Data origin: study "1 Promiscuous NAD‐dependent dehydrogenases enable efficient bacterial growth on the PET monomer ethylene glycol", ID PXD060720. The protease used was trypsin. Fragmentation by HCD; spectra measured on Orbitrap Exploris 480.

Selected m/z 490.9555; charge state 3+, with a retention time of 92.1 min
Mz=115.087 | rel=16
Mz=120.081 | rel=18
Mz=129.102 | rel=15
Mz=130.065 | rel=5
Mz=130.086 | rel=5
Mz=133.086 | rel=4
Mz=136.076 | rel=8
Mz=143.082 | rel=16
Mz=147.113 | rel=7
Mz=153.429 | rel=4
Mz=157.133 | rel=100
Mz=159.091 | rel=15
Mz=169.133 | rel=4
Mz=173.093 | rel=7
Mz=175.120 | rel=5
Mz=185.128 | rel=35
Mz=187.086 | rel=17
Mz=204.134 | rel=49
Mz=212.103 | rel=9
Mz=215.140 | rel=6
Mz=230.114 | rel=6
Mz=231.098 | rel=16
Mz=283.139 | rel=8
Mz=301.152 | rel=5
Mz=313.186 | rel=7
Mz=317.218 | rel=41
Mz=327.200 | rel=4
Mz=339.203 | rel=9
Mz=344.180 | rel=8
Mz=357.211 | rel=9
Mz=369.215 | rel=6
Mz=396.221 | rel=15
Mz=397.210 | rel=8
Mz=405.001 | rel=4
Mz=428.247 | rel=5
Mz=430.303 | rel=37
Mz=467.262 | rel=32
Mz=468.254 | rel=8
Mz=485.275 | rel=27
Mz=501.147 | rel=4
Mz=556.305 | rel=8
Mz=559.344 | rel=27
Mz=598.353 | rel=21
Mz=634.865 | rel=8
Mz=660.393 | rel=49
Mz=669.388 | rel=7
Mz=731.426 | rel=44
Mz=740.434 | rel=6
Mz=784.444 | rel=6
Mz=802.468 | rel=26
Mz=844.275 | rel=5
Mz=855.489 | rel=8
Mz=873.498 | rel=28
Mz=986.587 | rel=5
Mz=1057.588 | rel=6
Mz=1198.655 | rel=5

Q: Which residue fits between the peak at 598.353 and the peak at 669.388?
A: Observed difference: 71.035. Matching residue: alanine (A). Residue mass: 71.037.

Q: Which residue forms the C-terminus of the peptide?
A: K = lysine.

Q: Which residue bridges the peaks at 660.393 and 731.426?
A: Taking the difference yields 71.033, in agreement with alanine (A), residue mass 71.037.

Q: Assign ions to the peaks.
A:
147.113  y1 +K
204.134  y2 +G
317.218  y3 +L
430.303  y4 +I
559.344  y5 +E
660.393  y6 +T
731.426  y7 +A
802.468  y8 +A
873.498  y9 +A
986.587  y10 +I
185.128  b2 +AI
313.186  b3 +Q
485.275  b5 +TA
598.353  b6 +I
669.388  b7 +A
740.434  b8 +A
129.102  y1-H2O
130.086  y1-NH3
357.211  y7-H2O++
855.489  y9-H2O
428.247  y9-H2O++
634.865  y13-H2O++
396.221  b4-H2O
397.210  b4-NH3
467.262  b5-H2O
157.133  a2
115.087  int. AA-CO
143.082  int. AA
173.093  int. TA
212.103  int. QT-H2O
230.114  int. QT
231.098  int. TE
283.139  int. QTA-H2O
301.152  int. QTA
327.200  int. AIAA
344.180  int. TEI

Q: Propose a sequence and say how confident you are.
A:
1. AIQTAIAAATEILGK 0.99

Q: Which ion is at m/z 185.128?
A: The annotation at m/z 185.128 is b2, which stands for the first 2 residues (AI), charge 1+.

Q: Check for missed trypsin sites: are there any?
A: None present.

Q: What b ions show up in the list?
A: b2, b3, b5, b6, b7 and b8.

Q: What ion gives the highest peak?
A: m/z 157.133, ion a2, the first 2 residues (AI), charge 1+, minus CO.